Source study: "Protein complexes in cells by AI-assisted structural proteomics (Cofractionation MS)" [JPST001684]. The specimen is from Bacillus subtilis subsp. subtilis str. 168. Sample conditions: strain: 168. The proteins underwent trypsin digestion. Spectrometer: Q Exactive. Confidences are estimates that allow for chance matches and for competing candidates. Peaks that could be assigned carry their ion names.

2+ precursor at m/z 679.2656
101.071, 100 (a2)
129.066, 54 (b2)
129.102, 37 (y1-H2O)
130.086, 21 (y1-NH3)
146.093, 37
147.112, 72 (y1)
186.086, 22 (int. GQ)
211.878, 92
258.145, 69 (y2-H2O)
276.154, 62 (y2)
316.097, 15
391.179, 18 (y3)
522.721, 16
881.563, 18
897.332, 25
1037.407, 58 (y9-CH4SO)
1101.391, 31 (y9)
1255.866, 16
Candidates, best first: {"AGQGM(+15.99)EM(+15.99)TEDEK": "very likely, 90%"}
Formula: C51H84N14O25S2 | Precursor error: -0.5 ppm | Matched intensity: 71% | Backbone bonds with an ion: 5 of 11 | Protein's organism: Bacillus subtilis | Neutral mass: 1356.517 Da